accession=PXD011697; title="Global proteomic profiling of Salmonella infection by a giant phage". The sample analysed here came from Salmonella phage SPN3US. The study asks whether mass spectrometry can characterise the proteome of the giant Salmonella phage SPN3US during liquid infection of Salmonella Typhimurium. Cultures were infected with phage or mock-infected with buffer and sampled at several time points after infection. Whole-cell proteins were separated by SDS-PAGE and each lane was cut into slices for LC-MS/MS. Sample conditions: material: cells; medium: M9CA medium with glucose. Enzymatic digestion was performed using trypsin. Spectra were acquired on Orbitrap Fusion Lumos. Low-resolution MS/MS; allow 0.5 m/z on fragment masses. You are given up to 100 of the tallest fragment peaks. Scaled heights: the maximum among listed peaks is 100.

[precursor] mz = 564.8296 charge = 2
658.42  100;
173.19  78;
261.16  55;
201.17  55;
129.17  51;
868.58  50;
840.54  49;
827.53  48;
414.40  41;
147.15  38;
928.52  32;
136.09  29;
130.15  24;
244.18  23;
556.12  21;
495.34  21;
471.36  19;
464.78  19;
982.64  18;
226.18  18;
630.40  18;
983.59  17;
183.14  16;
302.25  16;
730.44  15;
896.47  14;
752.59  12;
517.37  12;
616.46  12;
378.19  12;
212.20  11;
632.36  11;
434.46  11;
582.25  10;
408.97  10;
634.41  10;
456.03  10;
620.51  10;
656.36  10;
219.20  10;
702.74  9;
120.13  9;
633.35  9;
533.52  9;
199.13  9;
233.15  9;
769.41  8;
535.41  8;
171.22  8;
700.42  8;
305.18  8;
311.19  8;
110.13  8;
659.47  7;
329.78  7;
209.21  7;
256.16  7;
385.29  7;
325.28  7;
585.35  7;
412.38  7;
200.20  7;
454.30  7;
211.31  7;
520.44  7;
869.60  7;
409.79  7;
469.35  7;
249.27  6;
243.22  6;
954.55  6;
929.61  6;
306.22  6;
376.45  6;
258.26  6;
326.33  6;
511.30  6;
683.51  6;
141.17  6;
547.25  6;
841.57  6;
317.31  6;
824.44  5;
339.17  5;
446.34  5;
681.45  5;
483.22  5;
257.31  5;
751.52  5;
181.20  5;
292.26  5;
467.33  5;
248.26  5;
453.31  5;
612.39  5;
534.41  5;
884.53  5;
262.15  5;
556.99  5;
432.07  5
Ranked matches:
1) (+26.02)-RQLAYPINK (70%)
Explained peaks: y1-H2O at 129.17 | immonium Y at 136.09 | y1 at 147.15 | b1 at 183.14 | y2-H2O at 243.22 | y2-NH3 at 244.18 | y2 at 261.16 | b2 at 311.19 | y4-H2O at 453.31 | y4-NH3 at 454.30 | a4 at 467.33 | y4 at 471.36 | b4 at 495.34 | p-H2O^2+ at 556.12 | a5 at 630.40 | y5 at 634.41 | b5 at 658.42 | b5 iso1 at 659.47 | b7 at 868.58 | b7 iso1 at 869.60 | a8 at 954.55 | b8 at 982.64